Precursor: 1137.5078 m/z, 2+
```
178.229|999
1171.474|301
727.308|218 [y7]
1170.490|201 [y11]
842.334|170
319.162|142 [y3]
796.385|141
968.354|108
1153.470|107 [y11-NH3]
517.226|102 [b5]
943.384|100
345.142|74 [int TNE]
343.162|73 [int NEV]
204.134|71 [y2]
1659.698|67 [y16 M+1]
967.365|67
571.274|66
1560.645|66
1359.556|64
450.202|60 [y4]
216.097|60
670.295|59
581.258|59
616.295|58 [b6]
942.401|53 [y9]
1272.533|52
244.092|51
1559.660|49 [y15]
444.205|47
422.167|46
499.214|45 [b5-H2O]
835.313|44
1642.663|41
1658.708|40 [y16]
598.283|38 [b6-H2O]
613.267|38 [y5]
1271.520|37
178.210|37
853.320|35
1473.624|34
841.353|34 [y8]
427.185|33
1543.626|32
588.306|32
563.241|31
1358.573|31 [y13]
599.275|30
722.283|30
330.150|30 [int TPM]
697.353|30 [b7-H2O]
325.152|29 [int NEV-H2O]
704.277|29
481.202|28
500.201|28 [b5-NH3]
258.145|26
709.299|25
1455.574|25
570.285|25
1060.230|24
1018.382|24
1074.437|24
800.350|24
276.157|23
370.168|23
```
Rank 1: ATTNEVVSNSTPMTNGGYMN[Deamidated]GK 99%
Mods: deamidation on N20
Monoisotopic mass: 2272.9940 Da
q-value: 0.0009
Observed mass: 2273.001 Da
Residues the ladder does not order: A1-E5, S8-N9, S10-T11, P12-M13, G21-K22

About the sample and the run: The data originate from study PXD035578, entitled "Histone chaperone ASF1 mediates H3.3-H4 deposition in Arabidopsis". Species: Arabidopsis thaliana. Co-immunoprecipitation of epitope-tagged ASF1 from young inflorescences; urea digestion with Lys-C and trypsin; C18 desalting; 140 min nano-LC gradient on an in-house ReproSil C18 column; Orbitrap Fusion/Lumos MS/MS. Recorded for this sample: strain: Col-0; method: IP-MS, 140 min gradient, Orbitrap. The peptides come from proteins digested with trypsin. Peptide fragmentation: HCD.